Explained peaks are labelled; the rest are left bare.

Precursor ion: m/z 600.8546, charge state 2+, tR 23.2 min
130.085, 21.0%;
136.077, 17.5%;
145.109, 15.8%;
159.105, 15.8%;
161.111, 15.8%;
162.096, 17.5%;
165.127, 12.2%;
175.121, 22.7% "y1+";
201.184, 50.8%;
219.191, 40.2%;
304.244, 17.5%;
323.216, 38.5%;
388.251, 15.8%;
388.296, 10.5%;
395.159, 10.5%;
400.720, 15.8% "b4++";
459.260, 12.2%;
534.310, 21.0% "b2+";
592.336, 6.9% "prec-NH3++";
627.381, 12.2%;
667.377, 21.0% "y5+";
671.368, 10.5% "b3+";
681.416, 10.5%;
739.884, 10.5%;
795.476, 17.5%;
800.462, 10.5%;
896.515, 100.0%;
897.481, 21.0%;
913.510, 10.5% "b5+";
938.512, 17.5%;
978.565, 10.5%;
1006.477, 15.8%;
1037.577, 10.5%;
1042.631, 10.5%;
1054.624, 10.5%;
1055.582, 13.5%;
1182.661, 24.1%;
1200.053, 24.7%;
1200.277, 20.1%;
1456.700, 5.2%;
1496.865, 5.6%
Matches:
- [+304.2054]-TQHEILR [90%]
Formula: C45[13C]7H89N16[15N]O15
Calculated mass: 1199.6929 Da
Matched intensity: 14%
Organism: Homo sapiens
Order not fixed by the main ion series: T1-Q2

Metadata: Sample: Homo sapiens. The sample: strain: Calu-3; material: cells. enzyme=trypsin. Measured on TripleTOF 5600.